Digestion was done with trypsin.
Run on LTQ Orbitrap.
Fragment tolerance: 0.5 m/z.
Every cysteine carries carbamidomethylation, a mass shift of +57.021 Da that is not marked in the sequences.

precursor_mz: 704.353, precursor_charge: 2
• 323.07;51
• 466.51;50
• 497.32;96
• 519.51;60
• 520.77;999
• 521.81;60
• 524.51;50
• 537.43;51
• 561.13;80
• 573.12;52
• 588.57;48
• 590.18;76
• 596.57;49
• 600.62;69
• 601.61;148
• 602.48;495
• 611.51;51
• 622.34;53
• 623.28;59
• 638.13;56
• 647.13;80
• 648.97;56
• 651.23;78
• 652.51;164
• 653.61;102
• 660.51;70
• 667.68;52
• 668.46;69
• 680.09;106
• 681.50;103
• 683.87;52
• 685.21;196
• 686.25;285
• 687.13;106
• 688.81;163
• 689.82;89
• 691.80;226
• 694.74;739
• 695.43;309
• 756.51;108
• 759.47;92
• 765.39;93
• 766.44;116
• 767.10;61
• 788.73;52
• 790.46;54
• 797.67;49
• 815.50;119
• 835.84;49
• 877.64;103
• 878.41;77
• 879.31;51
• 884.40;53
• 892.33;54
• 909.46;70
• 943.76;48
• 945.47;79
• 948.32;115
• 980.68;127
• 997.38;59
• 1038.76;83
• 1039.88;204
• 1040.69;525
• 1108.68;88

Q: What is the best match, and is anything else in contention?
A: GFYPQYGALETR[+6.0201] (confident, 99%)

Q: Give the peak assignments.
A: y(9)++ 520.77, y(4)+ 524.51, y(10)++ 602.48, y(6)+ 652.51, parent-H2O++ 695.43, b(6)+ 756.51, y(7)-H2O+ 797.67, y(7)+ 815.50, b(8)+ 884.40, y(8)+ 943.76, b(9)-NH3+ 980.68, y(9)+ 1040.69, b(10)-H2O+ 1108.68

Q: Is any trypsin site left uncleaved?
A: No, none.

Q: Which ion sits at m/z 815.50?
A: The peak at m/z 815.50 is the ion y(7)+, which here means the last 7 residues (YGALETR), charge 1+.

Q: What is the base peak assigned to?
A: The signal at m/z 520.77 corresponds to y(9)++, namely the last 9 residues (PQYGALETR), charge 2+.

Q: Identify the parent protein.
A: KN motif and ankyrin repeat domain-containing protein 2 (Kank2, Q8BX02), residues 106 to 117.